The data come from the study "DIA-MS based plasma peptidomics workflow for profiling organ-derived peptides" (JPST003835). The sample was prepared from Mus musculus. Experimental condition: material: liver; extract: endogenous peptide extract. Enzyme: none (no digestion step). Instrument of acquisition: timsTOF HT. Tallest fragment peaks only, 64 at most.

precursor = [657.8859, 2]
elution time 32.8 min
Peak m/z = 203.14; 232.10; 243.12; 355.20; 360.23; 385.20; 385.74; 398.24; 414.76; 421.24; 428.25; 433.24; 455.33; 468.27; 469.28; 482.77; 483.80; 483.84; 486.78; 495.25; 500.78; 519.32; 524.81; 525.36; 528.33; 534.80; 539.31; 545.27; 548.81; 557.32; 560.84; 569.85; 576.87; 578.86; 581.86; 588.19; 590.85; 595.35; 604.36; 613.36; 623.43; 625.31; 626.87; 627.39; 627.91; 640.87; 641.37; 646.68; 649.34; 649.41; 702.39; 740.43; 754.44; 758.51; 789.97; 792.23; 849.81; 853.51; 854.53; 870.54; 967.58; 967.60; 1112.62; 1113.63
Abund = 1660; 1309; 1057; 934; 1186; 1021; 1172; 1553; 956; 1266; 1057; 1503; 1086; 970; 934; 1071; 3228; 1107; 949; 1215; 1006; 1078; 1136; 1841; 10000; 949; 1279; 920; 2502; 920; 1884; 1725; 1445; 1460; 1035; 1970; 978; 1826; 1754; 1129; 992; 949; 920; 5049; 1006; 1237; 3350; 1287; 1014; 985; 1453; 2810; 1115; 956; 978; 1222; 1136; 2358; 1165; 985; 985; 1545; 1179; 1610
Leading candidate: GTTPGGSITKVLIA
Match confidence: 90%
Calculated mass: 1313.7555 Da; Explained intensity: 20%; Backbone bonds with an ion: 4 of 13; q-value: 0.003; Protein match: Methylcrotonoyl-CoA carboxylase subunit alpha, mitochondrial (Mccc1, Q99MR8); Residues: 38-51; Neutral mass: 1313.757 Da
Labelled peaks: y2 (203.14), y11 2+ (528.33), y12 2+ (578.86), b12 (1112.62), b13 2+ (613.36), y11-H2O 2+ (519.32), y12-H2O 2+ (569.85), b13-H2O 2+ (604.36)